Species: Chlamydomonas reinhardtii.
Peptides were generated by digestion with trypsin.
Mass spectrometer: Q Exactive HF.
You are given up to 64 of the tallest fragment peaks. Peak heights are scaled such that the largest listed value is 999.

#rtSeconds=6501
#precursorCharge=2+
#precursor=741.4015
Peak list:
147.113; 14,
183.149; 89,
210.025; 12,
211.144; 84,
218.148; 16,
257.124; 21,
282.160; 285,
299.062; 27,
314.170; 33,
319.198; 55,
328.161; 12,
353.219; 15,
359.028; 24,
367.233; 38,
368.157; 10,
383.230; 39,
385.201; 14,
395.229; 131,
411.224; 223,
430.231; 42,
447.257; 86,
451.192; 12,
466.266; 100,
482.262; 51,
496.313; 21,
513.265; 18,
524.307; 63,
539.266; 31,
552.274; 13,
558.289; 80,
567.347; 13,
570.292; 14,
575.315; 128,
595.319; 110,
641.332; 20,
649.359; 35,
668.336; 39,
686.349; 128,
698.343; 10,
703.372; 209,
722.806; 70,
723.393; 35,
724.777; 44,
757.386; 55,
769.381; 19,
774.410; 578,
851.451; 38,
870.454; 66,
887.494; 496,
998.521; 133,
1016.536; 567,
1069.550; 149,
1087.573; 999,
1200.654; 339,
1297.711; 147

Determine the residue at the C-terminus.
K = lysine.

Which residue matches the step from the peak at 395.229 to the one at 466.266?
Subtraction gives 71.037, which matches the residue mass of alanine (A) (71.037).

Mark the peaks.
mz,ion
147.11,y1
218.15,y2
319.20,y3
447.26,y4
575.32,y5
703.37,y6
774.41,y7
887.49,y8
1016.54,y9
1087.57,y10
1200.65,y11
1297.71,y12
649.36,y12(2+)
395.23,b4
466.27,b5
430.23,y4-NH3
558.29,y5-NH3
686.35,y6-NH3
757.39,y7-NH3
998.52,y9-H2O
367.23,a4
183.15,int PL-CO
211.14,int PL
257.12,int QQ
314.17,int LAE
328.16,int AQQ
353.22,int APLA
411.22,int PLAE
524.31,int PLAEL

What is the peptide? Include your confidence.
(+42.01)-AAPLAELAQQQTAK 99%